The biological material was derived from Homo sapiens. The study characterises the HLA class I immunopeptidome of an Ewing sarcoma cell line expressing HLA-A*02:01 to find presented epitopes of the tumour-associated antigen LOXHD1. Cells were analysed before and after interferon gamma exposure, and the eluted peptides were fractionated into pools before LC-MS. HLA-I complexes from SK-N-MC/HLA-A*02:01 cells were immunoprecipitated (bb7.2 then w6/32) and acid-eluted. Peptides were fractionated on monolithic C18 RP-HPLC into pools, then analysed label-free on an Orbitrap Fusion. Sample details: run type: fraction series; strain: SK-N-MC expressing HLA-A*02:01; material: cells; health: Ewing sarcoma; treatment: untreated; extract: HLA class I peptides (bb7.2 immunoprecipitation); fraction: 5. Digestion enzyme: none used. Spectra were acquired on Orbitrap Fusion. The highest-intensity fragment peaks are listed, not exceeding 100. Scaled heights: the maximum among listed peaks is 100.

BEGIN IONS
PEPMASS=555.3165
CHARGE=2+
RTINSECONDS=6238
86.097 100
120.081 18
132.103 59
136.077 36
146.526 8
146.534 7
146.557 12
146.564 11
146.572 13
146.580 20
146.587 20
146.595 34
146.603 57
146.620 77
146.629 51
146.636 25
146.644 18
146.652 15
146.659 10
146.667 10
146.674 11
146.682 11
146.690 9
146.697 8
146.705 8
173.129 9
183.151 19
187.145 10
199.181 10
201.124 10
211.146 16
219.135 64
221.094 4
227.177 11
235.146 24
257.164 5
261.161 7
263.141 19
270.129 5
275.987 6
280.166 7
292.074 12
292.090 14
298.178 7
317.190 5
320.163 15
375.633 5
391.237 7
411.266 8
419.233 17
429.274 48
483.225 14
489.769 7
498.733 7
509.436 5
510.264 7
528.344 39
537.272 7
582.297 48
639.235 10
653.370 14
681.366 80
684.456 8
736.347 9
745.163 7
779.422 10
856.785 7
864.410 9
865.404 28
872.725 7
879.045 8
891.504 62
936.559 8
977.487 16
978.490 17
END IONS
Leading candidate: YVYGVVPISL
Confidence in the match: confident, 99%
Modifications: none
Elemental formula: C55H84N10O14
Error: +1.4 ppm
Bond coverage: 6 of 9
Neutral mass: 1108.618 Da
Order not shown by the fragments: Y1-V2, Y3-G4, P7-I8
Fragment matches: 86.097 -> immonium L/I; 132.103 -> y1; 136.077 -> immonium Y; 183.151 -> int(PI-CO); 201.124 -> y2-H2O; 211.146 -> int(PI); 219.135 -> y2; 221.094 -> int(YG); 235.146 -> a2; 263.141 -> b2; 280.166 -> int(PIS-H2O); 298.178 -> int(PIS); 320.163 -> int(VYG); 411.266 -> y4-H2O; 419.233 -> int(VYGV); 429.274 -> y4; 483.225 -> b4; 528.344 -> y5; 582.297 -> b5; 653.370 -> a6; 681.366 -> b6; 891.504 -> b8